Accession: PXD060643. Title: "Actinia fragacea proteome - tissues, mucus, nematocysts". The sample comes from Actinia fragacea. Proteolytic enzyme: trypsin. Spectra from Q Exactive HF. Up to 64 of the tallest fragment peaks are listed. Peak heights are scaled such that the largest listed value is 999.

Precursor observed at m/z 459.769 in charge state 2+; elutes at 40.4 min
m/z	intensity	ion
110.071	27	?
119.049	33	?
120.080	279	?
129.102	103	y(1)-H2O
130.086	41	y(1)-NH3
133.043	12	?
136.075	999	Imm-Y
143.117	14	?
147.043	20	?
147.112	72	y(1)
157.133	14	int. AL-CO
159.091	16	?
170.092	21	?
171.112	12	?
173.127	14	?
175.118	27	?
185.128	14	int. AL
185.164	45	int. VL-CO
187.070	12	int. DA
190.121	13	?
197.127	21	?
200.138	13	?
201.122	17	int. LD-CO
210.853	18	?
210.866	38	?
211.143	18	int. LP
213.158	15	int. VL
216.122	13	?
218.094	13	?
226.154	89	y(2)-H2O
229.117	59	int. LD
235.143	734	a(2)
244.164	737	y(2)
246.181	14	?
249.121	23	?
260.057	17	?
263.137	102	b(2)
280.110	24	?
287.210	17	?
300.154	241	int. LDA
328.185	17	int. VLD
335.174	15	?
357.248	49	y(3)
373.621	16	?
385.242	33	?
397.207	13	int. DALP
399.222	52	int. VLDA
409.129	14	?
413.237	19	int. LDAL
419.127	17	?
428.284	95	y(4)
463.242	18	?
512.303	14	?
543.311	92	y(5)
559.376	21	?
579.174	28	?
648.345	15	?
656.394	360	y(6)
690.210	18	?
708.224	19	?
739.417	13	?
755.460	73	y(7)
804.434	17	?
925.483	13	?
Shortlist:
1. YVLDALPK (0.99)
Elemental formula: C44H71N9O12
Matched intensity: 81%
Bonds covered: 7 of 7
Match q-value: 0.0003
Precursor neutral mass: 917.523 Da
Order taken from the database: none